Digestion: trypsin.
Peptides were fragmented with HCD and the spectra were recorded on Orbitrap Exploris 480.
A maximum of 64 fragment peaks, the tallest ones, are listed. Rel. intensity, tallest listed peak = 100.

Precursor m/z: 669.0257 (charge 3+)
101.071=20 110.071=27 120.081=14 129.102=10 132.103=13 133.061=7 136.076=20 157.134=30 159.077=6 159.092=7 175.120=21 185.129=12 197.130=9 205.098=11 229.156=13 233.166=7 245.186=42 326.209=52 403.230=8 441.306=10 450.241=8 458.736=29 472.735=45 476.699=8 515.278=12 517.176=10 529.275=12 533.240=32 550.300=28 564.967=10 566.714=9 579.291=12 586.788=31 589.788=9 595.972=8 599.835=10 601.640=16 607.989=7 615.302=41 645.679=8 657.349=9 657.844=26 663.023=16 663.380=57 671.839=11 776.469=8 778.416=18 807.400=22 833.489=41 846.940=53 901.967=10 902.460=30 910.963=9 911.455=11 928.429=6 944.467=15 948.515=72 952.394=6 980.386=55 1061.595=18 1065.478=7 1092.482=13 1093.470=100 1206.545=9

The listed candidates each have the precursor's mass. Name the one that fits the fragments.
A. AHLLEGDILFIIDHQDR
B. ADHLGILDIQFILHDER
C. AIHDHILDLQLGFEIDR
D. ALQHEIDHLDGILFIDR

Pick D, ALQHEIDHLDGILFIDR.

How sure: 99%
Assignments: 101.07 Imm-Q; 110.07 Imm-H; 120.08 Imm-F; 157.13 a_2; 175.12 y_1; 185.13 b_2; 403.23 y_3; 450.24 b_4; 472.74 b_8 2+; 529.28 b_9 2+; 550.30 y_4; 564.97 y_14 3+; 579.29 b_5; 586.79 b_10 2+; 599.84 y_10 2+; 615.30 b_11 2+; 657.35 y_11 2+; 663.02 p-H2O 3+; 663.38 y_5; 671.84 b_12 2+; 776.47 y_6; 778.42 y_13 2+; 807.40 b_7; 833.49 y_7; 846.94 y_14 2+; 901.97 y_15-H2O 2+; 902.46 y_15-NH3 2+; 910.96 y_15 2+; 944.47 b_8; 948.52 y_8; 1061.60 y_9